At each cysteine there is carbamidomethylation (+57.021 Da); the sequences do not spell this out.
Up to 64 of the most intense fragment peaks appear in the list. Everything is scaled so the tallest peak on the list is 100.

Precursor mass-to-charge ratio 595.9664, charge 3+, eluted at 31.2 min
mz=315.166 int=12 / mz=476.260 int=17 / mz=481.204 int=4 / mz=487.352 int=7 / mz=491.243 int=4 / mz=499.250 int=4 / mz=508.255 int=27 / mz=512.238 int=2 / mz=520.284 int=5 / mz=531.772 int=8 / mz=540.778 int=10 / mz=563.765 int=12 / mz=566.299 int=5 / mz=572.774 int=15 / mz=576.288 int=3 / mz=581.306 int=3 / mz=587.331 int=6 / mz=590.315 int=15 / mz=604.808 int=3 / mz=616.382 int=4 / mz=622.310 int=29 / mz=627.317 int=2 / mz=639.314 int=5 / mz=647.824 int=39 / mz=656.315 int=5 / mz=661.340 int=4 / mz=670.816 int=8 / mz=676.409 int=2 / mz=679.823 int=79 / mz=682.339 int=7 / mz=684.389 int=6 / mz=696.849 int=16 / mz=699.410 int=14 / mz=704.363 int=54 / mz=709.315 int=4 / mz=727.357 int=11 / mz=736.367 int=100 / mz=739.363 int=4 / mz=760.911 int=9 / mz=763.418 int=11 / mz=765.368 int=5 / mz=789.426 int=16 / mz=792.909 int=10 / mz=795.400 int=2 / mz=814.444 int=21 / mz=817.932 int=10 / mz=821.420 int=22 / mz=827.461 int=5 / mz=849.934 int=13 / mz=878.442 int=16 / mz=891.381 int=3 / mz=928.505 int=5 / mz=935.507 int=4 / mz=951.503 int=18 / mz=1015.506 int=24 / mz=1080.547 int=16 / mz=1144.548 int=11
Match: SGGLLDVEHDM[Oxidation]EALKR - 99%
Theoretical neutral mass: 1784.8727 Da
Error: +2.6 ppm
Matched intensity: 78%
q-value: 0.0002
Organism: Arabidopsis thaliana
Stretches of unproven order: E12-R16
Annotated peaks: 736.37 y12++, 679.82 y11++, 704.36 y12-CH4SO++, 647.82 y11-CH4SO++, 622.31 y10++, 508.26 y8++, 1015.51 y8+, 821.42 y14++, 814.44 y7-CH4SO+, 951.50 y8-CH4SO+, 878.44 y7+, 1080.55 y9-CH4SO+, 590.32 y10-CH4SO++, 572.77 y9++, 849.93 y15++, 315.17 b4+, 563.77 y9-H2O++, 1144.55 y9+, 727.36 y12-H2O++, 763.42 y6+, 792.91 y13++, 540.78 y9-CH4SO++, 817.93 y15-CH4SO++, 760.91 y13-CH4SO++, 670.82 y11-H2O++, 499.25 y8-H2O++, 616.38 y5+, 481.20 internal DVEH, 512.24 b10++

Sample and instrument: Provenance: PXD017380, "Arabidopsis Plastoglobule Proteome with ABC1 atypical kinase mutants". The sample was prepared from Arabidopsis thaliana. Conditions of this sample: strain: Col-0; time: 2.5 weeks growth; medium: soil, 16 hour photoperiod. Enzyme used for proteolysis: trypsin. Spectrometer: Q Exactive.